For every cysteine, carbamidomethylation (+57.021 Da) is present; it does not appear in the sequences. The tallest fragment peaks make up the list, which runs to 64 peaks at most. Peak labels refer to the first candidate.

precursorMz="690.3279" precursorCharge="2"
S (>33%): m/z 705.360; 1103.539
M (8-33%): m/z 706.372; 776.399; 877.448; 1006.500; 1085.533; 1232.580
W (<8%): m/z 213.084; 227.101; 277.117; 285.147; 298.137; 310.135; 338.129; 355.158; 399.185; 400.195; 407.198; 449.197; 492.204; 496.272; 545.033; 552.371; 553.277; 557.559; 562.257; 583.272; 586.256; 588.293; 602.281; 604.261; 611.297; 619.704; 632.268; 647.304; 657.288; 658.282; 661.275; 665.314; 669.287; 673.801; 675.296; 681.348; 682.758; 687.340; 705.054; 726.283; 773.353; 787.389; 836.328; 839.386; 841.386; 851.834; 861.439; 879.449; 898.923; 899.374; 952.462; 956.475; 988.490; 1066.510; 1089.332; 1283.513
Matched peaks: 705.36 (y7), 776.40 (y8), 877.45 (y9), 1006.50 (y10), 1103.54 (y11), 1232.58 (y12), 277.12 (b2), 604.26 (b5), 675.30 (b6), 988.49 (y10-H2O), 1085.53 (y11-H2O), 586.26 (b5-H2O), 657.29 (b6-H2O), 647.30 (a6), 227.10 (internal EP), 399.19 (internal PETA), 583.27 (internal PETAPS)
ID: FEPETAPSGFAAR - 99%
Mods: none
Chemical formula: C62H90N16O20
Calculated mass: 1378.6517 Da
Mass error: -7.6 ppm
Backbone bonds with an ion: 6 of 12
From protein: Rho GDP-dissociation inhibitor (PDIGIT_LOCUS1896, A0A9W4U5P2)
Measured neutral mass: 1378.641 Da
Order not shown by the fragments: P7-R13

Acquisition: The biological material was derived from Periconia digitata. Experimental condition: strain: Y3 (CNCM I-4278); material: mycelium. Proteolytic enzyme: trypsin. Instrument = timsTOF Pro.